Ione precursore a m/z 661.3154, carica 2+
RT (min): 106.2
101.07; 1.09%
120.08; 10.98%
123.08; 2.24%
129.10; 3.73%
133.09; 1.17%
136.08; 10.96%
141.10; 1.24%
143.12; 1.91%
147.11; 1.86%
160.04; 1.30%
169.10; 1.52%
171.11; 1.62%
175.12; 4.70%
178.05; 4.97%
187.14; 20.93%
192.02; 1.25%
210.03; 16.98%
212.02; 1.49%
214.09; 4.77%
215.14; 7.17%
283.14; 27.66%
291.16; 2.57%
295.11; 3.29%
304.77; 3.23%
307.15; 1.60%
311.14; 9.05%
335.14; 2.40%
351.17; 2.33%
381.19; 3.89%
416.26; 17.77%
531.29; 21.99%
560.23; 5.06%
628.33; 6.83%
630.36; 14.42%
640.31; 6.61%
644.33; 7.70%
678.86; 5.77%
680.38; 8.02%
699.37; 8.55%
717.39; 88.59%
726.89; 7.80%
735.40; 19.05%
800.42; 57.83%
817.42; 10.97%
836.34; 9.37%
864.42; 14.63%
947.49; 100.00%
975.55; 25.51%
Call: FYFM[Oxidation]SVDLAGR 0.99
Mods: oxidation on M4; Molecular formula: C61H88N14O17S; Calculated mass: 1320.6173 Da; Precursor error: -0.8 ppm; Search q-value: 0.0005; Source protein: Protein kinase domain-containing protein (CHLRE_09g393650v5, A0A2K3DDD0); Protein positions: 424-434; Precursor neutral mass: 1320.616 Da; Order taken from the database: F1-Y2, L8-G10
Fragment assignments:
101.07; 1.09% (?)
120.08; 10.98% (imm. F)
123.08; 2.24% (?)
129.10; 3.73% (?)
133.09; 1.17% (?)
136.08; 10.96% (imm. Y)
141.10; 1.24% (?)
143.12; 1.91% (?)
147.11; 1.86% (?)
160.04; 1.30% (?)
169.10; 1.52% (?)
171.11; 1.62% (?)
175.12; 4.70% (y1)
178.05; 4.97% (?)
187.14; 20.93% (?)
192.02; 1.25% (?)
210.03; 16.98% (?)
212.02; 1.49% (?)
214.09; 4.77% (?)
215.14; 7.17% (?)
283.14; 27.66% (a2)
291.16; 2.57% (?)
295.11; 3.29% (?)
304.77; 3.23% (?)
307.15; 1.60% (?)
311.14; 9.05% (b2)
335.14; 2.40% (?)
351.17; 2.33% (?)
381.19; 3.89% (?)
416.26; 17.77% (y4)
531.29; 21.99% (y5)
560.23; 5.06% (?)
628.33; 6.83% (?)
630.36; 14.42% (y6)
640.31; 6.61% (?)
644.33; 7.70% (?)
678.86; 5.77% (?)
680.38; 8.02% (?)
699.37; 8.55% (?)
717.39; 88.59% (y7)
726.89; 7.80% (?)
735.40; 19.05% (?)
800.42; 57.83% (y8-CH4SO)
817.42; 10.97% (?)
836.34; 9.37% (?)
864.42; 14.63% (y8)
947.49; 100.00% (y9-CH4SO)
975.55; 25.51% (?)

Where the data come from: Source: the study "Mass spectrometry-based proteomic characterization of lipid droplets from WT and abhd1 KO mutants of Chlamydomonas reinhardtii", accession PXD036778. Species sampled: Chlamydomonas reinhardtii. Lipid droplets were isolated from nitrogen-starved Chlamydomonas reinhardtii wild type and two abhd1 insertional knockout mutants. Label-free proteomics compares the LD protein composition between the mutants and wild type, with three replicates each. The protease used was trypsin. What were the spectra measured on? Q Exactive HF.